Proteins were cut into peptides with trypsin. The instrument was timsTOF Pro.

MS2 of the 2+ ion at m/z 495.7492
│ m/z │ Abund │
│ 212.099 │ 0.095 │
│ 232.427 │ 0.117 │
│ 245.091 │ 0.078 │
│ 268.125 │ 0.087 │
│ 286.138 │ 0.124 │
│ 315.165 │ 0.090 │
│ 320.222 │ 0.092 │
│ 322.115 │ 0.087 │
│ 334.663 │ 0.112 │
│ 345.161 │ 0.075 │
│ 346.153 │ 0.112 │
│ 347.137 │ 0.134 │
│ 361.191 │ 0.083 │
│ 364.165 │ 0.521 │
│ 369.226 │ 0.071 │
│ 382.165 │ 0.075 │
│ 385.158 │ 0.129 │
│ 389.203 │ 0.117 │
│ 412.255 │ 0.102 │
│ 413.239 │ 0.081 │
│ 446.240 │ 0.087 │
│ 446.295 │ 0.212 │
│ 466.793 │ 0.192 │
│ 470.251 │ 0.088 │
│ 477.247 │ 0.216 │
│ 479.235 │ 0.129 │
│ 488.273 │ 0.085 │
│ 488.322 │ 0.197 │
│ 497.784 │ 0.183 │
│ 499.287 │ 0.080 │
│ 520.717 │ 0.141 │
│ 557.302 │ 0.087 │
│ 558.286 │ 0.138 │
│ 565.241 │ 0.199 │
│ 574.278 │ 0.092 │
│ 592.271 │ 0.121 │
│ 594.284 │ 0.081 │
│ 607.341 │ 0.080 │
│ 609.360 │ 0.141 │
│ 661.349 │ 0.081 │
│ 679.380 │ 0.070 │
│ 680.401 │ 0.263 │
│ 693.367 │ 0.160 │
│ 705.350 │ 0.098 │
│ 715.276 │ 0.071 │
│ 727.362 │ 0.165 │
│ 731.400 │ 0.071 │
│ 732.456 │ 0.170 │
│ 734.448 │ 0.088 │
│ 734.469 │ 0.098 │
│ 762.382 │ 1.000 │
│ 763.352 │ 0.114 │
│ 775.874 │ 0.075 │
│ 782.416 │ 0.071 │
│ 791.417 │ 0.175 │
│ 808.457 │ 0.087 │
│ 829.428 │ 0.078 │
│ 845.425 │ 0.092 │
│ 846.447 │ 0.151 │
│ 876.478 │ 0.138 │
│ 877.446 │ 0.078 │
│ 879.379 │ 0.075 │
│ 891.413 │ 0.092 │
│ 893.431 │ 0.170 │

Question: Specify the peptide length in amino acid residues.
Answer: 9 residues.

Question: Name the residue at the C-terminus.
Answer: Lysine [K].

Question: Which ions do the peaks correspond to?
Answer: 268.125 (b3-H2O), 286.138 (b3), 346.153 (y3-H2O), 347.137 (y3-NH3), 364.165 (y3), 477.247 (y4), 592.271 (y5), 705.350 (y6), 762.382 (y7), 891.413 (y8)

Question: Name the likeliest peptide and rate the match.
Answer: VEGIDIC(+57.02)GK, firm

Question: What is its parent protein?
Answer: Penicillin-binding protein 2 (BKM63_08270, A0A1J7CMP1), residues 514 to 522.

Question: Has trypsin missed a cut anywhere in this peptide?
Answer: Zero missed sites.

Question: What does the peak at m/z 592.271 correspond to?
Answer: The peak at m/z 592.271 is y5: the last 5 residues (DICGK), charge 1+.